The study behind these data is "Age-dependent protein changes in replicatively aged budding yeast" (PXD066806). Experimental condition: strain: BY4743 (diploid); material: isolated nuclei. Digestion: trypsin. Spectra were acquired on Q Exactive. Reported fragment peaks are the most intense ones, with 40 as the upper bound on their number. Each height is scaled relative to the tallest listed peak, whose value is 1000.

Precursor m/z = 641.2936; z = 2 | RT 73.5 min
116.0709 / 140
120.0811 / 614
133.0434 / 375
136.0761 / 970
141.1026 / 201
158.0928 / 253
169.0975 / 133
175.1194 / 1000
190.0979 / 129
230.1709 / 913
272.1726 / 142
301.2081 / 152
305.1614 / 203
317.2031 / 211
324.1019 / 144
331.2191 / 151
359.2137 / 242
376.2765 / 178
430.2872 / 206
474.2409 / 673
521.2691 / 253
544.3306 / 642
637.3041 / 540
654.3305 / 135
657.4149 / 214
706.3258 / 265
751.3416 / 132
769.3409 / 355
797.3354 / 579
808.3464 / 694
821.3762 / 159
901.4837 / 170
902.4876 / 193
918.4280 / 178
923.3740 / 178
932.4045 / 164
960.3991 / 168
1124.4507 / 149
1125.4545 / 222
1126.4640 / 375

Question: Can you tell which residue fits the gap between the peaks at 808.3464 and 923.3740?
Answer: Observed difference: 115.0276. Matching residue: aspartate (D). Residue mass: 115.0269.

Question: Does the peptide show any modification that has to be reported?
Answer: Yes. Present: a TMT 6/10/11-plex tag on the N-terminus and carbamidomethylation on C4.

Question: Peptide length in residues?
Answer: Its length is 7 residues.

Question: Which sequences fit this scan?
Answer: [+229.1629]-EDYC[+57.0215]YFR - 0.99

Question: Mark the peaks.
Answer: 120.0811 [Imm-F] | 133.0434 [Imm-C(cam)] | 136.0761 [Imm-Y] | 158.0928 [y1-NH3] | 175.1194 [y1] | 230.1709 [tag ion] | 305.1614 [y2-NH3] | 324.1019 [internal YC[+57.0215]] | 331.2191 [a1] | 359.2137 [b1] | 474.2409 [b2] | 637.3041 [b3] | 769.3409 [a4] | 797.3354 [b4] | 808.3464 [y5] | 923.3740 [y6] | 932.4045 [a5] | 960.3991 [b5]